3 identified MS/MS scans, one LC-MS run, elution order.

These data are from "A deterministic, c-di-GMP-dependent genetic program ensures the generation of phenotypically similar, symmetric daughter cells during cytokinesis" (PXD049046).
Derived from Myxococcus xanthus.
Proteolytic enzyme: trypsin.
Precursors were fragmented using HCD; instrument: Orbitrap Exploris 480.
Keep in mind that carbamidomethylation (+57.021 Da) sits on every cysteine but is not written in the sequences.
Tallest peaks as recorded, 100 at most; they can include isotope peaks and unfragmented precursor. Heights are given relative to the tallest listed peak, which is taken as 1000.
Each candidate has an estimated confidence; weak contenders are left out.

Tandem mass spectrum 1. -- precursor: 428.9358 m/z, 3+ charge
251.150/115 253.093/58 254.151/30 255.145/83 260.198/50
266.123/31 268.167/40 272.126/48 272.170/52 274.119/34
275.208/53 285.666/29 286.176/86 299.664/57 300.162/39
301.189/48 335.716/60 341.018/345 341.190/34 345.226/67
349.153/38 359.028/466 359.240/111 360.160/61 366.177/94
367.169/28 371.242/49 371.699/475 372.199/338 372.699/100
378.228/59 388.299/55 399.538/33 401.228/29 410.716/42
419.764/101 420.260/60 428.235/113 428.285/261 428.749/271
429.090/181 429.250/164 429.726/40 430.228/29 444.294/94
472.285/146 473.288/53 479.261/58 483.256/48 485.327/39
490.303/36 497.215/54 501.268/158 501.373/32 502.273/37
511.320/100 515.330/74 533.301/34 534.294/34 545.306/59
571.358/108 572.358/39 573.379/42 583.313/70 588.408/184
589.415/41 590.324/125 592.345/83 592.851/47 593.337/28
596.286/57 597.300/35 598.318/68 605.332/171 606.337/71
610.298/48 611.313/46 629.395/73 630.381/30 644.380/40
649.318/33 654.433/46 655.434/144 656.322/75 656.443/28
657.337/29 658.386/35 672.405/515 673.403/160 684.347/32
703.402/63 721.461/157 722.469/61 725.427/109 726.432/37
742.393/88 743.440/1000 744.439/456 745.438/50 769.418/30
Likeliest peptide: DGTKVPVSILKK (prob. 90%)
Calculated monoisotopic mass: 1283.7813 Da | Precursor mass error: +3.3 ppm
What each peak is:
mz,ion
275.208,y2+
299.664,b6++
483.256,b5-H2O+
501.268,b5+
501.373,y4+
502.273,b5+ isotope
588.408,y5+
589.415,y5+ isotope
598.318,b6+
Further peaks fit a co-eluting peptide: IHDLMVK [z=2] - b2+ 251.150, b3+ 366.177, b4+ 479.261, y4+ 490.303, y5+ 605.332, b5+ 610.298, y6+ 742.393

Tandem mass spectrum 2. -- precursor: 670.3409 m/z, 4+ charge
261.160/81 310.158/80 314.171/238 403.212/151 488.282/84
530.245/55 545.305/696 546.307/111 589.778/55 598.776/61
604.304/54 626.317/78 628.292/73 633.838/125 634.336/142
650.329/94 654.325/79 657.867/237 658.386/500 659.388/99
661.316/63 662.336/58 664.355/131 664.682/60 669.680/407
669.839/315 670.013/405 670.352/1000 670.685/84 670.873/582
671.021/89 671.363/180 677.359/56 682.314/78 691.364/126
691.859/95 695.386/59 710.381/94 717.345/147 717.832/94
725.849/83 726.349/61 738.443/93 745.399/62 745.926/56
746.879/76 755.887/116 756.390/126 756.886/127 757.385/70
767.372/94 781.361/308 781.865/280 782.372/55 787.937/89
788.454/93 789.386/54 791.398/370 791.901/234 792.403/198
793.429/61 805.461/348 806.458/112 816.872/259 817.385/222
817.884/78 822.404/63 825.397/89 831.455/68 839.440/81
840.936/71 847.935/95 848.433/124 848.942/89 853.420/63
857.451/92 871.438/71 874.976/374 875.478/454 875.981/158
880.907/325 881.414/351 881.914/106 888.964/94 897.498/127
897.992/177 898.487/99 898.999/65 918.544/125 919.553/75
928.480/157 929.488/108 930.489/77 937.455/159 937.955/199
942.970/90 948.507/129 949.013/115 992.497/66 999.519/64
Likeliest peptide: AGAPVGFHHFPDEAQAQLFIGEALR (prob. 90%)
Calculated monoisotopic mass: 2677.3401 Da | Precursor mass error: -2.1 ppm
What each peak is:
mz,ion
314.171,internal EAL
488.282,y4+
545.305,y5+
546.307,y5+ isotope
658.386,y6+
659.388,y6+ isotope
717.345,b14++
781.361,b15++
781.865,b15++ isotope
782.372,b15++ 2nd isotope
805.461,y7+
806.458,y7+ isotope
816.872,b16++
880.907,b17++
881.414,b17++ isotope
881.914,b17++ 2nd isotope
918.544,y8+
919.553,y8+ isotope
937.455,b18++
937.955,b18++ isotope

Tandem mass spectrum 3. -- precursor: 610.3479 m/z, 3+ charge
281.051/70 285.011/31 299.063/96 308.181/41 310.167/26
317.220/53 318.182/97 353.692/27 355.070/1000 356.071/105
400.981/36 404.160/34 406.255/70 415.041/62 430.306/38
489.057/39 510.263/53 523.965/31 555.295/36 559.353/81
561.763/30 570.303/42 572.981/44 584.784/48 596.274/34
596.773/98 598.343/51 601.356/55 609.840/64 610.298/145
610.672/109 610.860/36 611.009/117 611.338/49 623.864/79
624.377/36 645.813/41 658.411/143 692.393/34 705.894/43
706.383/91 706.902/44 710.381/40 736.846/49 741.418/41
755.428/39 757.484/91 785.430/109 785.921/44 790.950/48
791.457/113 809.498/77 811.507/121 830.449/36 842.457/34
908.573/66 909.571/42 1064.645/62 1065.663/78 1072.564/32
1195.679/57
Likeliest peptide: GLVDKDLTTEVVELLGK (prob. 90%)
Calculated monoisotopic mass: 1828.0193 Da | Precursor mass error: +1.4 ppm
What each peak is:
mz,ion
317.220,y3+
430.306,y4+
559.353,y5+
601.356,y11++
658.411,y6+
741.418,b7+
757.484,y7+
842.457,b8+
1072.564,b10+